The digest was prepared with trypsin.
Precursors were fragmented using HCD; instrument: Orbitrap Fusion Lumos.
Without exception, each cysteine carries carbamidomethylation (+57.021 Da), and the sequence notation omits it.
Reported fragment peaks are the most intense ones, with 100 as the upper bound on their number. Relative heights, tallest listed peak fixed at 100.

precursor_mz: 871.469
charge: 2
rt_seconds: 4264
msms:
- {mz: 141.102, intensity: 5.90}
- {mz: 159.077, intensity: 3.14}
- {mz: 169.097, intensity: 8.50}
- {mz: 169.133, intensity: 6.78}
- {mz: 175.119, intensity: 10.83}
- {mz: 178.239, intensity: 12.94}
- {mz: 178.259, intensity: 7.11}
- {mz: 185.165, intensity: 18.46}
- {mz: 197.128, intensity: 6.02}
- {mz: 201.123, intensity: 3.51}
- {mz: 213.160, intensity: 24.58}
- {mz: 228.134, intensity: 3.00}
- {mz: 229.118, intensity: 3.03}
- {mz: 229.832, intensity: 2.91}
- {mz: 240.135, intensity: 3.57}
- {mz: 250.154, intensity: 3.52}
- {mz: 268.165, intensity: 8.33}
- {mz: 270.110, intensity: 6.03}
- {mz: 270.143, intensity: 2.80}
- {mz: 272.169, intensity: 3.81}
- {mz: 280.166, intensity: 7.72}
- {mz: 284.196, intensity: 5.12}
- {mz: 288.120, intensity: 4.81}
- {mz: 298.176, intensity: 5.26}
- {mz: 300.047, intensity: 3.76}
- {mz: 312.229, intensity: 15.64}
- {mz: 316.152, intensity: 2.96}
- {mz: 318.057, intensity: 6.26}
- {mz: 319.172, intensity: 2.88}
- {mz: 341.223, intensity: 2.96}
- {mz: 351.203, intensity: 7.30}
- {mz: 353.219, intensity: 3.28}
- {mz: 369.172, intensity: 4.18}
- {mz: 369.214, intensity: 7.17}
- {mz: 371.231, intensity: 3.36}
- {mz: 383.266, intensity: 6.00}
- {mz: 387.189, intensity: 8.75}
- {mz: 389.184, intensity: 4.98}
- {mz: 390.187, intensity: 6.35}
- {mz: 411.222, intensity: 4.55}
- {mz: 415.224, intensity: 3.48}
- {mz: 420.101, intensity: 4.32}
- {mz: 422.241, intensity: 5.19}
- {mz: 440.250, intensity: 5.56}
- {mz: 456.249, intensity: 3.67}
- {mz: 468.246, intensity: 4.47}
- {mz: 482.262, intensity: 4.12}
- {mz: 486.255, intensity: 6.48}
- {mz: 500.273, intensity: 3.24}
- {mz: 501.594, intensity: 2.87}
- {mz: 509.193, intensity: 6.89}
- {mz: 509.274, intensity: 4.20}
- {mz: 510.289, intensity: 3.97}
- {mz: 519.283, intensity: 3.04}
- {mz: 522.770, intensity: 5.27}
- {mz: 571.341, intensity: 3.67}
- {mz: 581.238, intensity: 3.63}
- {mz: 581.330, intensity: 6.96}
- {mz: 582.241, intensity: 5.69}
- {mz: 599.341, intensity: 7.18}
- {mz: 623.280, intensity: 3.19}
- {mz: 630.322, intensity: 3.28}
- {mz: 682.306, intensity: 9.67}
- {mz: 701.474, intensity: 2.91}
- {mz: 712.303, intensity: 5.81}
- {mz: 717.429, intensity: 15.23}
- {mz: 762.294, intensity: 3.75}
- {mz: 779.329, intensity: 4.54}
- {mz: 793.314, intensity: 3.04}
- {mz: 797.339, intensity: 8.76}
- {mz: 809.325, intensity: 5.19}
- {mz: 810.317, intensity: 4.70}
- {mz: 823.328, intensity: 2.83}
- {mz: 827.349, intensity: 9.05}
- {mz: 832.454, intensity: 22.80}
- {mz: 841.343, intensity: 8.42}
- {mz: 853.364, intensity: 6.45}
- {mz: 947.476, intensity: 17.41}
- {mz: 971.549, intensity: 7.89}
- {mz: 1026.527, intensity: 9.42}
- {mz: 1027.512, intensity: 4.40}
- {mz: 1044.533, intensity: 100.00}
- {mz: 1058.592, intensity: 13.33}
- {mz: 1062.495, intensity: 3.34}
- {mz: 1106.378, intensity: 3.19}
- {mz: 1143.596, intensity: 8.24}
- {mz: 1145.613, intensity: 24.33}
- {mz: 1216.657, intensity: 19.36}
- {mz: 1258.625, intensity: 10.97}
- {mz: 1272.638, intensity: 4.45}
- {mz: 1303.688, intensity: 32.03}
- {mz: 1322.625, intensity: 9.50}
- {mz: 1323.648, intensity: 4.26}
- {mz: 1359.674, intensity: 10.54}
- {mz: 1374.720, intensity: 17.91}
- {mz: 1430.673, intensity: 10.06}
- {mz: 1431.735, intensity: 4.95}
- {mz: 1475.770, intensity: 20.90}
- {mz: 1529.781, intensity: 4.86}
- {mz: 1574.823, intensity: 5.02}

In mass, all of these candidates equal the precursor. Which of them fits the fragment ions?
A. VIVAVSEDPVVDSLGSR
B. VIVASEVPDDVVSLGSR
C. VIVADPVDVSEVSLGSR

The peptide is VIVASEVPDDVVSLGSR (B).

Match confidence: 99%
Marked peaks:
175.119 y1
185.165 a2
213.160 b2
270.110 ASE-H2O internal
284.196 IVA internal
288.120 ASE internal
312.229 b3
316.152 SEV internal
319.172 y3
371.231 IVAS internal
383.266 b4
387.189 VASE internal
519.283 y5
522.770 y10++
571.341 a6
581.330 b6-H2O
599.341 b6
717.429 y7
832.454 y8
947.476 y9
1026.527 y10-H2O
1027.512 y10-NH3
1044.533 y10
1143.596 y11
1272.638 y12
1359.674 y13
1529.781 y15
Probable co-eluting peptide: APVTASASSTPSVIIGER, 2+, precursor 871.97. Ions: b2 169.097, b3 268.165, b4 369.214, b5 440.250, y9 971.549, y10 1058.592, y11 1145.613, y12 1216.657, y13 1303.688, y14 1374.720, y15 1475.770